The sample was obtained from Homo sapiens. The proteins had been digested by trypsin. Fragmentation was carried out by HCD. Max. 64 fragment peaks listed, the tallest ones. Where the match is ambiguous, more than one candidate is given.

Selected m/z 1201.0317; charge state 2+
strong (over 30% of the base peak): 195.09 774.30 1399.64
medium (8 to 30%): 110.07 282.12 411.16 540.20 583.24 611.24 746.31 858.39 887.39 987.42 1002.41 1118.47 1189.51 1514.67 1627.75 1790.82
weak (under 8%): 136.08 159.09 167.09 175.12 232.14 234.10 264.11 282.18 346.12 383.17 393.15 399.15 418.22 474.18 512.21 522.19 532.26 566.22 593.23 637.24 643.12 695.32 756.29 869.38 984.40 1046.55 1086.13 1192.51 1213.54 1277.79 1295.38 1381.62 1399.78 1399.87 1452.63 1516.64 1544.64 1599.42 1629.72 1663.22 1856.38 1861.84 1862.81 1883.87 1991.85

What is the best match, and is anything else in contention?
* HGSEEAYIDPIAMEYYNWGR (99%)

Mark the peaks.
1399.64 = y11; 195.09 = b2; 774.30 = b7; 110.07 = H immonium; 1514.67 = y12; 611.24 = b6; 1002.41 = b9; 540.20 = b5; 1627.75 = y13; 411.16 = b4; 746.31 = a7; 858.39 = y6; 1189.51 = y9; 282.12 = b3; 1118.47 = y8; 1790.82 = y14; 887.39 = b8; 583.24 = a6; 987.42 = y7; 512.21 = a5; 175.12 = y1; 1861.84 = y15; 522.19 = b5-18; 593.23 = b6-18; 167.09 = a2; 756.29 = b7-18; 1192.51 = parent-17(2+); 232.14 = y2; 695.32 = y5; 418.22 = y3; 532.26 = y4; 984.40 = b9-18; 383.17 = a4; 393.15 = b4-18; 282.18 = int PIA; 264.11 = b3-18; 869.38 = b8-18; 1381.62 = y11-18; 346.12 = int SEE; 159.09 = W immonium; 136.08 = Y immonium

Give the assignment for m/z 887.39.
m/z 887.39 corresponds to b8, i.e. the first 8 residues (HGSEEAYI), charge 1+.

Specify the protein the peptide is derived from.
Linker for activation of T-cells family member 2 (LAT2, Q9GZY6), residues 104 to 123.

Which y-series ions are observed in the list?
y1, y2, y3, y4, y5, y6, y7, y8, y9, y11, y12, y13, y14 and y15.

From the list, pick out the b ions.
b2, b3, b4, b5, b6, b7, b8 and b9.